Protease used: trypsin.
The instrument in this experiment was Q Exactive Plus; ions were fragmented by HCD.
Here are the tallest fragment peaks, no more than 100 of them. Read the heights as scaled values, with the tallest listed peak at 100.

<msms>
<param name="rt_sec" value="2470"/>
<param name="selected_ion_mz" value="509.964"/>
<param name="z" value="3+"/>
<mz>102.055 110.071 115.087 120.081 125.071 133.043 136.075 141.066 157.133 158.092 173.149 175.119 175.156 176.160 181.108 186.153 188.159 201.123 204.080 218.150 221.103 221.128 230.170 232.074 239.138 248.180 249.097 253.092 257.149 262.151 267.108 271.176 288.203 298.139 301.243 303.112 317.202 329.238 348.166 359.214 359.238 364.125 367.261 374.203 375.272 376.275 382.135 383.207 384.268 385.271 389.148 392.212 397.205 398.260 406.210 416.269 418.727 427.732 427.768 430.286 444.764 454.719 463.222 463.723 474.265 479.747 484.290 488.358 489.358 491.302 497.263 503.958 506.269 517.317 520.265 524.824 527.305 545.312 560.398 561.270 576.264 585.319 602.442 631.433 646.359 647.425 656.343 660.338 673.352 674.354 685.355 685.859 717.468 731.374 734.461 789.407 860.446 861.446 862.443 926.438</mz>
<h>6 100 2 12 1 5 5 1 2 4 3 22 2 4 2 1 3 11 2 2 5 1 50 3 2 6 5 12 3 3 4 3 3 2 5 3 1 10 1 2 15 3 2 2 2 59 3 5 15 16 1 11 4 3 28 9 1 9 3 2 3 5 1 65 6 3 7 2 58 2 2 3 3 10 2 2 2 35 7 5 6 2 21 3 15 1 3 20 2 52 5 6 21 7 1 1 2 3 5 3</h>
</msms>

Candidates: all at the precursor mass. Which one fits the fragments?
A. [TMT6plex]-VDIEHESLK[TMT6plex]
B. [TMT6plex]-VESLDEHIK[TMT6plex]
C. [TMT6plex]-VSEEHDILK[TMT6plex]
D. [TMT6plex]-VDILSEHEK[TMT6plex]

Best fit: C
The number of matched b and y ions is 4 for A, 5 for B, 14 for C and 2 for D.

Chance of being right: 99%
Interpreted peaks:
m/z 102.055: imm E
m/z 110.071: imm H
m/z 230.170: tag ion
m/z 249.097: int(EH-H2O)
m/z 253.092: int(HD)
m/z 267.108: int(EH)
m/z 301.243: a1+
m/z 329.238: b1+
m/z 359.238: y4++
m/z 364.125: int(EHD-H2O)
m/z 376.275: y1+
m/z 382.135: int(EHD)
m/z 397.205: b5-H2O++
m/z 398.260: b2-H2O+
m/z 406.210: b5++
m/z 416.269: b2+
m/z 427.768: y5++
m/z 454.719: b6-H2O++
m/z 463.723: b6++
m/z 489.358: y2+
m/z 503.958: p-H2O+++
m/z 517.317: a3+
m/z 520.265: b7++
m/z 527.305: b3-H2O+
m/z 545.312: b3+
m/z 602.442: y3+
m/z 646.359: a4+
m/z 656.343: b4-H2O+
m/z 674.354: b4+
m/z 717.468: y4+
m/z 926.438: b6+